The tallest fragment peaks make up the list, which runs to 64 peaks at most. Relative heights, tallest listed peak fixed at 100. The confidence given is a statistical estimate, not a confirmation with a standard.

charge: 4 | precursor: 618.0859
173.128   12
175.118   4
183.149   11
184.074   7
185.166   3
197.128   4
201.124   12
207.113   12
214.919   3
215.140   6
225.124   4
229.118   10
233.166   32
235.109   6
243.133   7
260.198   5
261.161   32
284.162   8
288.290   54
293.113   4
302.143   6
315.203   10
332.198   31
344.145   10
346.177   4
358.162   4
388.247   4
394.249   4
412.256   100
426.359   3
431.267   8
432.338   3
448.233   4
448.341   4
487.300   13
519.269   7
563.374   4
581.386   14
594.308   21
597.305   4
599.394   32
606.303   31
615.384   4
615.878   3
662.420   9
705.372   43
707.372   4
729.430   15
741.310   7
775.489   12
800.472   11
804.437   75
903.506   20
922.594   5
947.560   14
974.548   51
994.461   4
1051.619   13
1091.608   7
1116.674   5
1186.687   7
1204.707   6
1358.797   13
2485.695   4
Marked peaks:
315.203 → y3
412.256 → y4
775.489 → y7
388.247 → y7 2+
1116.674 → y10
615.384 → y11 2+
1358.797 → y12
729.430 → y13 2+
235.109 → b2
741.310 → b6
201.124 → y2-NH3
994.461 → b9-H2O
207.113 → a2
344.145 → internal-LDD
358.162 → internal-ELD
Possible peptides:
1. FSLDDYLGTVELDLLHLIPPAK	probable, 90%
Calculated mass: 2468.3203 Da | Error: -2.3 ppm | Share of listed intensity explained: 25% | Cleavages seen: 9 of 21 | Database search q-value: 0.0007 | Organism: Danio rerio | Observed mass: 2468.314 Da | Order not fixed by the main ion series: F1-S2, L3-Y6, L7-T9, D13-L15, H16-I18, P20-K22

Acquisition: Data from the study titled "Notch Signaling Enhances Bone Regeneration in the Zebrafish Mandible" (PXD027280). This sample is of Danio rerio origin. Experimental condition: material: regenerating mandible tissue. The proteins underwent trypsin digestion. Instrument | Q Exactive HF. These are deconvoluted peaks, so an ion of higher charge, the precursor included, can appear at its 1+ m/z.